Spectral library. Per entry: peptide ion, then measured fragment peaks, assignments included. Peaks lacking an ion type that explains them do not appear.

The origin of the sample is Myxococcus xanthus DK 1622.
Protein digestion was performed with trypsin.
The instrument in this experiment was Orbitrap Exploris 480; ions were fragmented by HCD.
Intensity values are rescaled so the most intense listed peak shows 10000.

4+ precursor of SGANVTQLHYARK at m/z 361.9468
• 330.139 : 745 = b4
• 337.692 : 1015 = y5 2+
• 394.234 : 528 = y6 2+
• 410.561 : 824 = y10 3+
• 410.896 : 831 = y10 3+ M+1
• 411.200 : 10000 = b5-H2O
• 449.749 : 1731 = y7-NH3 2+
• 458.264 : 731 = y7 2+
• 508.784 : 1531 = y8 2+
• 537.313 : 1669 = y4
• 674.376 : 1351 = y5
Est. probability: 99%

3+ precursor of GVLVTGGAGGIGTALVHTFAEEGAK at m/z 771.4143
• 258.145 : 729 = y3-NH3
• 270.181 : 10000 = b3
• 275.172 : 967 = y3
• 287.135 : 340 = internal TGGA
• 296.197 : 256 = internal LVT-H2O
• 314.208 : 566 = internal LVT
• 315.167 : 276 = internal VTGG
• 341.255 : 1147 = a4
• 369.251 : 1588 = b4
• 371.230 : 968 = internal LVTG
• 386.203 : 312 = y4-H2O
• 404.214 : 684 = y4
• 452.288 : 221 = b5-H2O
• 470.300 : 986 = b5
• 495.234 : 207 = y9 2+
• 533.254 : 427 = y5
• 604.295 : 499 = y6
• 687.359 : 361 = y13 2+
• 715.867 : 1523 = y14 2+
• 751.359 : 679 = y7
• 765.408 : 507 = parent-H2O 3+
• 800.921 : 997 = y16 2+
• 820.425 : 337 = y17-H2O 2+
• 829.430 : 2720 = y17 2+
• 852.407 : 1240 = y8
• 864.950 : 927 = y18 2+
• 884.457 : 208 = y19-H2O 2+
• 884.945 : 257 = y19-NH3 2+
• 893.462 : 2021 = y19 2+
• 912.966 : 718 = y20-H2O 2+
• 921.972 : 5474 = y20 2+
• 963.490 : 1168 = y21-H2O 2+
• 972.495 : 8984 = y21 2+
• 989.469 : 2778 = y9
• 1013.026 : 350 = y22-H2O 2+
• 1022.032 : 2013 = y22 2+
• 1078.580 : 364 = y23 2+
• 1088.539 : 1587 = y10
• 1201.621 : 1086 = y11
• 1272.659 : 1097 = y12
• 1373.709 : 712 = y13
• 1412.717 : 278 = y14-H2O
• 1430.730 : 2600 = y14
• 1543.824 : 262 = y15
Est. probability: 99%

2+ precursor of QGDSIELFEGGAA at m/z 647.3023
• 257.126 : 1208 = y4-H2O
• 275.135 : 3352 = y4
• 301.116 : 2194 = b3
• 315.131 : 2585 = internal EGGA
• 334.140 : 3824 = internal FEG
• 370.139 : 1243 = b4-H2O
• 371.122 : 1682 = b4-NH3
• 386.169 : 909 = y5-H2O
• 388.148 : 1481 = b4
• 390.204 : 1478 = internal ELF
• 391.161 : 1290 = internal FEGG
• 404.176 : 2595 = y5
• 447.225 : 971 = internal LFEG
• 473.239 : 1212 = a5
• 483.224 : 2007 = b5-H2O
• 484.210 : 2267 = b5-NH3
• 501.235 : 2397 = b5
• 612.272 : 2240 = b6-H2O
• 613.247 : 3816 = b6-NH3
• 630.273 : 5558 = b6
• 725.350 : 5492 = b7-H2O
• 726.340 : 3611 = b7-NH3
• 743.358 : 10000 = b7
• 862.436 : 1062 = a8
• 872.425 : 2477 = b8-H2O
• 890.419 : 3344 = b8
• 1001.472 : 1247 = b9-H2O
• 1002.441 : 1168 = b9-NH3
• 1115.514 : 2386 = b11-H2O
• 1133.524 : 3086 = b11
Est. probability: 99%

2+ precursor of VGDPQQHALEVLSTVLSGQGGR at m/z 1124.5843
• 354.179 : 895 = internal PQQ
• 561.279 : 998 = y6
• 674.361 : 1683 = y7
• 762.349 : 1518 = b7
• 833.398 : 1853 = b8
• 946.475 : 1166 = b9
• 961.500 : 1396 = y10
• 989.030 : 6199 = y19 2+
• 989.534 : 10000 = y19 2+ M+1
• 1046.548 : 936 = y20 2+
• 1074.590 : 1813 = y11
• 1115.578 : 1259 = parent-H2O 2+
• 1116.076 : 2394 = parent-NH3 2+
• 1173.656 : 988 = y12
• 1302.701 : 1470 = y13
• 1415.793 : 2474 = y14
• 1486.831 : 2429 = y15
• 1623.890 : 1599 = y16
Est. probability: 99%